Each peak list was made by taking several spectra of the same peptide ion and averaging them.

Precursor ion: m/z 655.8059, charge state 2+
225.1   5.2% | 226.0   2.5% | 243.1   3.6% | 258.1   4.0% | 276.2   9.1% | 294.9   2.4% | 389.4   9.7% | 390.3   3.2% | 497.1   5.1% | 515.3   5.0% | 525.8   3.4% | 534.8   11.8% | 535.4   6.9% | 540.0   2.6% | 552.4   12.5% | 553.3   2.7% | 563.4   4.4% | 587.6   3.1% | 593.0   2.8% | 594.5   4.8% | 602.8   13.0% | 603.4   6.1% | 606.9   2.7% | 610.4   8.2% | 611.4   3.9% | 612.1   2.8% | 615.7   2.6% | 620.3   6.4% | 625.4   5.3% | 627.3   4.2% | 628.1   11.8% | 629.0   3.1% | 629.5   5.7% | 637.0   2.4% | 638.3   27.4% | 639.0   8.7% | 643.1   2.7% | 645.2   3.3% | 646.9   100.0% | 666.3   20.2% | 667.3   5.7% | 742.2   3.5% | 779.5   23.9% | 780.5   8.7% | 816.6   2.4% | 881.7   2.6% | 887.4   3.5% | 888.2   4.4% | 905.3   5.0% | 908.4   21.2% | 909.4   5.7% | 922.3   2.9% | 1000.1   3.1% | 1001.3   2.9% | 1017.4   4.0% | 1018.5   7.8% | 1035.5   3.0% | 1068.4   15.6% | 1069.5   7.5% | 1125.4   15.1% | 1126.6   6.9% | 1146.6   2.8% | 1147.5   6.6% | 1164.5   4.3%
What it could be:
  ANGC[Carbamidomethyl]EINYLEK, 0.99
Modifications: carbamidomethylation on C4 | Elemental formula: C55H87N15O20S | Share of listed intensity explained: 69% | Bonds covered: 9 of 10 | Protein: Pentafunctional AROM polypeptide (aro1, Q9P7R0) | Organism: Schizosaccharomyces pombe | Order taken from the database: A1-N2
Peaks accounted for: 225.1 -> b3-H2O, 243.1 -> b3, 258.1 -> y2-H2O, 276.2 -> y2, 389.4 -> y3, 515.3 -> b5-NH3, 534.8 -> y8++, 552.4 -> y4, 553.3 -> y4 M+1, 627.3 -> b6-H2O, 628.1 -> b6-NH3, 629.0 -> b6-NH3 M+1, 645.2 -> b6, 646.9 -> parent-H2O++, 666.3 -> y5, 667.3 -> y5 M+1, 742.2 -> b7-NH3, 779.5 -> y6, 780.5 -> y6 M+1, 905.3 -> b8-NH3, 908.4 -> y7, 909.4 -> y7 M+1, 922.3 -> b8, 1017.4 -> b9-H2O, 1018.5 -> b9-NH3, 1035.5 -> b9, 1068.4 -> y8, 1069.5 -> y8 M+1, 1125.4 -> y9, 1126.6 -> y9 M+1, 1146.6 -> b10-H2O, 1147.5 -> b10-NH3, 1164.5 -> b10

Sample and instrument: In terms of species, the sample is from Schizosaccharomyces pombe. Method used for fragmentation: CID. Fragment tolerance: 0.5 m/z.